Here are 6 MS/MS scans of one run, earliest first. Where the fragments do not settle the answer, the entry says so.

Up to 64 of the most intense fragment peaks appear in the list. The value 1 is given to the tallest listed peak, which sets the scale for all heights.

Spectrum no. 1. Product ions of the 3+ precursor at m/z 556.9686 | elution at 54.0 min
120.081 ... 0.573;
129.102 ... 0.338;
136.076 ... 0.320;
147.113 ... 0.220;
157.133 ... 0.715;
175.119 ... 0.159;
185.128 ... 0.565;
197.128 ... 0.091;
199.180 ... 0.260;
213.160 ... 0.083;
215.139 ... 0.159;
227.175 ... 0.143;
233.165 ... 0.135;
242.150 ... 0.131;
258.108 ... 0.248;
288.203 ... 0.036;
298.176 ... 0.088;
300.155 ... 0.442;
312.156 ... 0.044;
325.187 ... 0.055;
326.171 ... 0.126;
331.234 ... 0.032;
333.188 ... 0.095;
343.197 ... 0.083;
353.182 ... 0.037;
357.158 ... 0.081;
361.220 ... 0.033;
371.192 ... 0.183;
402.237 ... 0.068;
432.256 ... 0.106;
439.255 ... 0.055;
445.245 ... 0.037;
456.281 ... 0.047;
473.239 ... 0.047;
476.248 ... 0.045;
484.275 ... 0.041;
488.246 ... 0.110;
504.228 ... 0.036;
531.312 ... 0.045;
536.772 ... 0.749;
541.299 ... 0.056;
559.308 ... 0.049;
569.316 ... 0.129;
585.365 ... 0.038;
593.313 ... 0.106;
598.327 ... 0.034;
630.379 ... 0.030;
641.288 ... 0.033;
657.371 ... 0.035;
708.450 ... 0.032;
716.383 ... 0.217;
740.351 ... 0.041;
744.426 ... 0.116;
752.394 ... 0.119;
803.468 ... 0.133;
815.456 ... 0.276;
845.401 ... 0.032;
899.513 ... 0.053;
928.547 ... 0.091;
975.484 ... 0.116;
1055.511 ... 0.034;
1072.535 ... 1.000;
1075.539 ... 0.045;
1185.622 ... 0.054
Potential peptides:
1) IAGELIPC(+57.02)VFHVSAR: moderate, 75%
Peak annotations: 120.081 = Imm-F, 157.133 = a2, 175.119 = y1, 185.128 = b2, 199.180 = internal LI-CO, 227.175 = internal LI, 242.150 = b3, 258.108 = internal AGE, 300.155 = internal GEL, 333.188 = y3, 343.197 = a4, 353.182 = b4-H2O, 357.158 = internal PC(+57.02)V, 371.192 = b4, 432.256 = y4, 456.281 = a5, 484.275 = b5, 488.246 = y8++, 504.228 = internal PC(+57.02)VF, 536.772 = y9++, 569.316 = y5, 593.313 = y10++, 641.288 = internal PC(+57.02)VFH, 716.383 = y6, 740.351 = internal PC(+57.02)VFHV, 815.456 = y7, 975.484 = y8, 1055.511 = y9-NH3, 1072.535 = y9, 1185.622 = y10

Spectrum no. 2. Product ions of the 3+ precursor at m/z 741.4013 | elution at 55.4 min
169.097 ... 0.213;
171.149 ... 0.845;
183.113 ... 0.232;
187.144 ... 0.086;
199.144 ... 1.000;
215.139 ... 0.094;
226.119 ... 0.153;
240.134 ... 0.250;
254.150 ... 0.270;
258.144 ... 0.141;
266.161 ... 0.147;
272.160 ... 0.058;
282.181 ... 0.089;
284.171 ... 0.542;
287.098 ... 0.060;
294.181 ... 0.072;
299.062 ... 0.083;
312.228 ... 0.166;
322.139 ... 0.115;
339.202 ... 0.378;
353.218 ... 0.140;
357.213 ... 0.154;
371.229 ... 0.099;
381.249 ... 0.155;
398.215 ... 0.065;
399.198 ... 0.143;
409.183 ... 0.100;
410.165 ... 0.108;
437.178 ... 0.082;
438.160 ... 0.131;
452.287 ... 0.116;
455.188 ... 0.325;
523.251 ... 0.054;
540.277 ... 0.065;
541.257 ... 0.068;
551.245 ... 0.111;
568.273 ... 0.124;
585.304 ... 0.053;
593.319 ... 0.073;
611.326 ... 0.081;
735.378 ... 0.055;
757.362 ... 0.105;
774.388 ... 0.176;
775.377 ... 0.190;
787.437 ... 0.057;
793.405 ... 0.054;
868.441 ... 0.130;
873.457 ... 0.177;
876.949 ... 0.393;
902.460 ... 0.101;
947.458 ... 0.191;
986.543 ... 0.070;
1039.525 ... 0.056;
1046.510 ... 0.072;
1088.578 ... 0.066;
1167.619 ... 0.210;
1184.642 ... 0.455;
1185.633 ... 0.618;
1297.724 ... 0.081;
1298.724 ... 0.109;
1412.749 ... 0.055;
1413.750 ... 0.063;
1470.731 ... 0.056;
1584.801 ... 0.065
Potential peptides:
1) VVISAPAGN(+0.98)DLPTIVYNVNHK: moderate, 75%
Peak annotations: 169.097 = internal AP, 171.149 = a2, 187.144 = internal TI-CO, 199.144 = b2, 215.139 = internal TI, 226.119 = internal PAG, 240.134 = internal APA, 254.150 = internal ISA-H2O, 266.161 = y2-H2O, 272.160 = internal ISA, 284.171 = y2, 312.228 = b3, 371.229 = internal VISA, 381.249 = b4-H2O, 398.215 = y3, 452.287 = b5-H2O, 611.326 = y5, 757.362 = y6-NH3, 774.388 = y6, 793.405 = b9-NH3, 868.441 = y16-NH3++, 873.457 = y7, 876.949 = y16++, 986.543 = y8, 1167.619 = y10-NH3, 1184.642 = y10, 1297.724 = y11, 1298.724 = y11 isotope, 1412.749 = y12, 1413.750 = y12 isotope, 1584.801 = y14

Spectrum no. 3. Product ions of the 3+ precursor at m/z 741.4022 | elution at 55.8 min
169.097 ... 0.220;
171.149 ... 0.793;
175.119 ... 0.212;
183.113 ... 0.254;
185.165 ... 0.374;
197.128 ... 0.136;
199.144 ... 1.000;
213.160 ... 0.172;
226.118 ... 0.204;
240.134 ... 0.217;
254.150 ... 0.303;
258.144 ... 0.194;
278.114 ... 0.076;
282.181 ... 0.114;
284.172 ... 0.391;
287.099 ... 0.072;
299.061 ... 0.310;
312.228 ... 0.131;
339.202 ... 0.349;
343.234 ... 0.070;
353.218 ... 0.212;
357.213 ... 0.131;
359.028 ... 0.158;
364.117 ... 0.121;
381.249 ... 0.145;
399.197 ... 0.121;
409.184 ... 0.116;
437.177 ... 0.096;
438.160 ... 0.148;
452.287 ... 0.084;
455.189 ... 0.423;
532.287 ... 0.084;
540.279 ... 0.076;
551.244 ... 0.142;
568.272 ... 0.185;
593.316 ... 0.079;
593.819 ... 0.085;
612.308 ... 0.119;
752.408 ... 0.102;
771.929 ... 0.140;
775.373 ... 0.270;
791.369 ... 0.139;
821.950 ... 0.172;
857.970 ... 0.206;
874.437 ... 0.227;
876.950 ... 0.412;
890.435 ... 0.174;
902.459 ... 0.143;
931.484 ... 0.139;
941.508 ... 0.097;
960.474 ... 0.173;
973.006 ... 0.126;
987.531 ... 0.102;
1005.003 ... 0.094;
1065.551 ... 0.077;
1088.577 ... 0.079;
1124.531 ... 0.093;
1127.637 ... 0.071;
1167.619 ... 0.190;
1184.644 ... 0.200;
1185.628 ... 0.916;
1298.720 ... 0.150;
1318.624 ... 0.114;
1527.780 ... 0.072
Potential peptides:
1) VVISAPAGNDLPTIVYNVN(+0.98)HK: high, 95%
Elemental formula: C100H160N26O31
Theoretical neutral mass: 2221.1743 Da
Precursor error: +4.7 ppm
Backbone bonds with an ion: 13 of 20
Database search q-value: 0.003
Peak annotations: 169.097 = internal AP, 171.149 = a2, 185.165 = internal VI-CO, 199.144 = b2, 213.160 = internal VI, 226.118 = internal PAG, 240.134 = internal APA, 278.114 = internal YN, 284.172 = y2, 287.099 = internal GND, 312.228 = b3, 381.249 = b4-H2O, 399.197 = y3, 452.287 = b5-H2O, 455.189 = internal PAGND, 568.272 = internal PAGNDL, 593.316 = y10++, 593.819 = y10++ isotope, 612.308 = y5, 775.373 = y6, 874.437 = y7, 876.950 = y16++, 987.531 = y8, 1088.577 = y9, 1167.619 = y10-H2O, 1185.628 = y10, 1298.720 = y11, 1527.780 = y13

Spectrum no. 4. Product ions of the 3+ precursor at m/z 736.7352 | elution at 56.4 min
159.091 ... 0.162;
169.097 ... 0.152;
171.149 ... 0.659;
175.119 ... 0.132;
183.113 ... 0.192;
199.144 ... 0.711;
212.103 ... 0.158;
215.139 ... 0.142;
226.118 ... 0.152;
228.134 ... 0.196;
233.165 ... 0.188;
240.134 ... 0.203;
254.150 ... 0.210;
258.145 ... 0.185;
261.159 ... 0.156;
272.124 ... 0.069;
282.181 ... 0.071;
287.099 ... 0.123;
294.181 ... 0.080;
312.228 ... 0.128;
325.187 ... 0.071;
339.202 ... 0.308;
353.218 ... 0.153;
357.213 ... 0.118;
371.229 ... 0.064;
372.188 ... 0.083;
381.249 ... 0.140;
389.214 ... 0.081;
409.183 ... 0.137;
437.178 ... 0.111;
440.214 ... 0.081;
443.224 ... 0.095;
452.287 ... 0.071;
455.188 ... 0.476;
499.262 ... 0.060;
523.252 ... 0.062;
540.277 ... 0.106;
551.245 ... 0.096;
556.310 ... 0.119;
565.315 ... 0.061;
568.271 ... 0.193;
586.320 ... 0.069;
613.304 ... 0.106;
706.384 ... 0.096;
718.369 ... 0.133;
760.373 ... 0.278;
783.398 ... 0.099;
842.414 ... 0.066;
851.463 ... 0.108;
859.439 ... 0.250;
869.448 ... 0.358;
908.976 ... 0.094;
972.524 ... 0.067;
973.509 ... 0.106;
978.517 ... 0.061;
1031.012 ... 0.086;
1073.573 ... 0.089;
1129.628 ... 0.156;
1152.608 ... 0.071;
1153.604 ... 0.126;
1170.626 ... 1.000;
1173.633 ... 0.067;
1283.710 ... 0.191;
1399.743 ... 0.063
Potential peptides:
1) VVISAPAGNDLPTIVFNTNHK via the M+1 peak: very high, 99%
Elemental formula: C99H159N27O30
Theoretical neutral mass: 2206.1746 Da
Backbone bonds with an ion: 11 of 20
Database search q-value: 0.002
Peak annotations: 169.097 = internal AP, 171.149 = a2, 199.144 = b2, 215.139 = internal TI, 226.118 = internal PAG, 240.134 = internal APA, 287.099 = internal GND, 312.228 = b3, 371.229 = internal VISA, 381.249 = b4-H2O, 440.214 = internal NDLP, 452.287 = b5-H2O, 455.188 = internal PAGND, 499.262 = y4, 568.271 = internal PAGNDL, 613.304 = y5, 760.373 = y6, 842.414 = y7-NH3, 859.439 = y7, 869.448 = y16++, 972.524 = y8, 1073.573 = y9, 1152.608 = y10-H2O, 1153.604 = y10-NH3, 1170.626 = y10, 1283.710 = y11

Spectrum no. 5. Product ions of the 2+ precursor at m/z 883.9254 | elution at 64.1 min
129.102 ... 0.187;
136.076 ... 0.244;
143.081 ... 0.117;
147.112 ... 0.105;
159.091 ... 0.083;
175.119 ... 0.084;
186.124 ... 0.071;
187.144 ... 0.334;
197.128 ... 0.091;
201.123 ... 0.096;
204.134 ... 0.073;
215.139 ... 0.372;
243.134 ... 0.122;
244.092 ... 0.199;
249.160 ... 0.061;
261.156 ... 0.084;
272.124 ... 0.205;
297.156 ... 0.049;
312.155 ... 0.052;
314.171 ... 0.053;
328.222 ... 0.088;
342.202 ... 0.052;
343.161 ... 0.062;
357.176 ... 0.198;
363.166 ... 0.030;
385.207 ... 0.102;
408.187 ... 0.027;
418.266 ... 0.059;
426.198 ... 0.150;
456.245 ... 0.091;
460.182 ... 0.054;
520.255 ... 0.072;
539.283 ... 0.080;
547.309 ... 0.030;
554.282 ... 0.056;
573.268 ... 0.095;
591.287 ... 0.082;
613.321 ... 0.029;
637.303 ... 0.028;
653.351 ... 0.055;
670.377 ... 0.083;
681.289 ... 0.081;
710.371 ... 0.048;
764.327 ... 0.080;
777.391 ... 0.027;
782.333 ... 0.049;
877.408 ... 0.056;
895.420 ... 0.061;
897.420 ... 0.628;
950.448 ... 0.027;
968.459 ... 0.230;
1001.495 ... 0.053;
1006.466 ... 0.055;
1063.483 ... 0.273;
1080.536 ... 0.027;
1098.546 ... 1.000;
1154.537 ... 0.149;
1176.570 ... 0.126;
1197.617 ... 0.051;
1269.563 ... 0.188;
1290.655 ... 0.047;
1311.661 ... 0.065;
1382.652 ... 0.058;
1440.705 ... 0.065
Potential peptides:
1) N(+0.98)GAFSLIGGGDSVAC(+57.02)VNK: very high, 98%
Elemental formula: C74H119N21O27S
Theoretical neutral mass: 1765.8305 Da
Precursor error: +3.3 ppm
Backbone bonds with an ion: 7 of 17
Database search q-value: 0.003
Peak annotations: 129.102 = y1-H2O, 147.112 = y1, 244.092 = b3, 261.156 = y2, 460.182 = b5-H2O, 520.255 = y4, 573.268 = b6-H2O, 777.391 = y7, 1006.466 = y10, 1063.483 = y11

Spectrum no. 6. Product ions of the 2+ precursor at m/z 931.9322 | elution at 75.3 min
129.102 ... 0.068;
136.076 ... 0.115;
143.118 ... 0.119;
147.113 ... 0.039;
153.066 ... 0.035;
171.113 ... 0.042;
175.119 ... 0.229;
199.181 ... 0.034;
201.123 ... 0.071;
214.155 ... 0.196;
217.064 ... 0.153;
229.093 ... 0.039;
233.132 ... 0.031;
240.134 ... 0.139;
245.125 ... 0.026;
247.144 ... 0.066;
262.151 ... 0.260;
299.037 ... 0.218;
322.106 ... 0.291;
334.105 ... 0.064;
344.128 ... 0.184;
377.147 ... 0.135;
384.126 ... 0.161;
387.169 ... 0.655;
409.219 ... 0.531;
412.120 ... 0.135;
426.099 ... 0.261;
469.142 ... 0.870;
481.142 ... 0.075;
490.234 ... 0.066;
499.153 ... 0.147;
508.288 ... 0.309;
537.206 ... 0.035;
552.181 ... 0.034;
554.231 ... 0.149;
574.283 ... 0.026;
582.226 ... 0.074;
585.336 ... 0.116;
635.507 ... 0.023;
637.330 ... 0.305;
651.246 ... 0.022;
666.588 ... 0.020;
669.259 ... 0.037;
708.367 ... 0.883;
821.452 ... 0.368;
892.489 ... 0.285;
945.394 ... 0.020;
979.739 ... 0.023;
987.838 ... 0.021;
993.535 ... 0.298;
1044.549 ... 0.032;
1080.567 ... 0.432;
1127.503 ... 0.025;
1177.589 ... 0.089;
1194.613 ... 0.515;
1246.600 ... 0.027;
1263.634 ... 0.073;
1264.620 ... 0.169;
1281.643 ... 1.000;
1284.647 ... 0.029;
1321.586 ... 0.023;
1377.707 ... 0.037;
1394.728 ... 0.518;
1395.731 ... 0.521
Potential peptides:
1) AVC(+47.98)M(+15.99)ISNSTAIAEVFSR: high, 90%
Elemental formula: C76H127N21O29S2
Theoretical neutral mass: 1861.8550 Da
Precursor error: -2.8 ppm
Backbone bonds with an ion: 15 of 16
Peak annotations: 143.118 = a2, 171.113 = b2, 175.119 = y1, 201.123 = internal IS, 245.125 = y2-NH3, 247.144 = internal VF, 262.151 = y2, 299.037 = internal C(+47.98)M(+15.99), 322.106 = b3, 409.219 = y3, 412.120 = internal C(+47.98)M(+15.99)I, 469.142 = b4, 499.153 = internal C(+47.98)M(+15.99)IS, 508.288 = y4, 554.231 = a5, 582.226 = b5, 637.330 = y5, 651.246 = b6-H2O, 669.259 = b6, 708.367 = y6, 821.452 = y7, 892.489 = y8, 993.535 = y9, 1080.567 = y10, 1177.589 = y11-NH3, 1194.613 = y11, 1263.634 = y12-H2O, 1264.620 = y12-NH3, 1281.643 = y12, 1377.707 = y13-NH3, 1394.728 = y13, 1395.731 = y13 isotope

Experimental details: enzyme=trypsin. The instrument was Q Exactive HF.